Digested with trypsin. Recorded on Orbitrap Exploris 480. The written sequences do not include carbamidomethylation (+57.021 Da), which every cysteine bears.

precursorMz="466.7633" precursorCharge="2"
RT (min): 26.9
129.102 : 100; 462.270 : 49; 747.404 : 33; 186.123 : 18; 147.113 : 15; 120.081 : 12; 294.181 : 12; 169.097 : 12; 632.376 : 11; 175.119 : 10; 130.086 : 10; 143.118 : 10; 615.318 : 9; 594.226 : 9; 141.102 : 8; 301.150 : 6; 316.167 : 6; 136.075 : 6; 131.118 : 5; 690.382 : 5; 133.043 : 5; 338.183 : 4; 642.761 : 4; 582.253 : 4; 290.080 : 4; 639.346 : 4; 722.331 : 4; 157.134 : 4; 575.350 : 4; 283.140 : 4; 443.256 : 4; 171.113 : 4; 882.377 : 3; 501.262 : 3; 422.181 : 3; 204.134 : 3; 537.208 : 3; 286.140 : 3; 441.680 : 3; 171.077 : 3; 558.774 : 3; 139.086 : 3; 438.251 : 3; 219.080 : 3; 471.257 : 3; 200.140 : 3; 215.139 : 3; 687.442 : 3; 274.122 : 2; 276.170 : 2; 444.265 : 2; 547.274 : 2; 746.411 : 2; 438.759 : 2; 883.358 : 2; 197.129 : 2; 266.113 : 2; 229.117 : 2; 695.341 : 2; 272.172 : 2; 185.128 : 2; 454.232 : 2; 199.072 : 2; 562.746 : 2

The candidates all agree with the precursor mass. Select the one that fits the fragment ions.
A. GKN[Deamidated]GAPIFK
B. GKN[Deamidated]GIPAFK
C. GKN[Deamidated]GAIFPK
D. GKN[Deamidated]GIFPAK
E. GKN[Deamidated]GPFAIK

B; GKN[Deamidated]GIPAFK. A count of matched b and y ions gives 9 for A, 11 for B, 7 for C, 9 for D and 7 for E.

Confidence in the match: 0.99
Fragment ions: Imm-F = 120.081, y1-H2O = 129.102, y1-NH3 = 130.086, GI-CO internal = 143.118, y1 = 147.113, b2-NH3 = 169.097, b4-NH3 2+ = 171.077, GI internal = 171.113, b2 = 186.123, y2-H2O = 276.170, b3-H2O = 283.140, N[Deamidated]GI internal = 286.140, y2 = 294.181, b3 = 301.150, PAF internal = 316.167, y8 2+ = 438.251, b5-NH3 = 454.232, y4 = 462.270, b5 = 471.257, y5 = 575.350, y6 = 632.376, b7 = 639.346, y7 = 747.404